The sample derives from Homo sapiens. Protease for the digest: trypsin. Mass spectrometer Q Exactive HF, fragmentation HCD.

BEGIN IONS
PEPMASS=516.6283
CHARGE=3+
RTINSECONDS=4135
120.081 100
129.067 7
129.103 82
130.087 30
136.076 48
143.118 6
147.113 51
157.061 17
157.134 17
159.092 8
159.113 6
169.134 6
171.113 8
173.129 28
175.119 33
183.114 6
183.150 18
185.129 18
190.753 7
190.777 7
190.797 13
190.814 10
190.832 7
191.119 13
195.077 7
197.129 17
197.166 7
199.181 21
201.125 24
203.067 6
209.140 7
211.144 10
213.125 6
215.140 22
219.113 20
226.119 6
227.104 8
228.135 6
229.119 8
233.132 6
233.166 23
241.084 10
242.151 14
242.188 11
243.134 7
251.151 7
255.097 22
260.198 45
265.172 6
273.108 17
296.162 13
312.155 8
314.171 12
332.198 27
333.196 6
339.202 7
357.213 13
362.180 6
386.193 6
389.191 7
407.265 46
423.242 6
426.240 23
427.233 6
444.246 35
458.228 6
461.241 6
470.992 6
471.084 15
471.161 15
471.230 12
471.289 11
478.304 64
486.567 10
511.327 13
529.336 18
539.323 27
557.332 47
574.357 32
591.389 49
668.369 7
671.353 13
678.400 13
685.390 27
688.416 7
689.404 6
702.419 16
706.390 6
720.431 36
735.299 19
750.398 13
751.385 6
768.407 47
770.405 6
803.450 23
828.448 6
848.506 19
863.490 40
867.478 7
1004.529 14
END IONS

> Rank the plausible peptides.
KVESLQE(me)EIAFLK (confidence 90%)

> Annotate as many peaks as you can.
120.081 [imm F] | 129.103 [y1-H2O] | 130.087 [y1-NH3] | 147.113 [y1] | 157.134 [int. IA-CO] | 173.129 [int. SL-CO] | 183.114 [int. SL-H2O] | 185.129 [int. IA] | 191.119 [int. AF-CO] | 201.125 [int. SL] | 211.144 [b2-NH3] | 215.140 [int. EI-CO] | 219.113 [int. AF] | 229.119 [int. VE] | 242.151 [int. LQ] | 242.188 [y2-H2O] | 243.134 [int. EI] | 255.097 [int. E(me)E-H2O] | 260.198 [y2] | 273.108 [int. E(me)E] | 296.162 [int. EIA-H2O] | 314.171 [int. EIA] | 332.198 [int. IAF] | 339.202 [b3-H2O] | 357.213 [b3] | 386.193 [int. E(me)EI] | 407.265 [y3] | 423.242 [y7-H2O++] | 426.240 [b4-H2O] | 444.246 [b4] | 458.228 [int. ESLQ] | 461.241 [int. EIAF] | 478.304 [y4] | 529.336 [a5] | 539.323 [b5-H2O] | 557.332 [b5] | 574.357 [y5-NH3] | 591.389 [y5] | 668.369 [b6-NH3] | 685.390 [b6] | 702.419 [y6-H2O] | 720.431 [y6] | 828.448 [b7] | 863.490 [y7]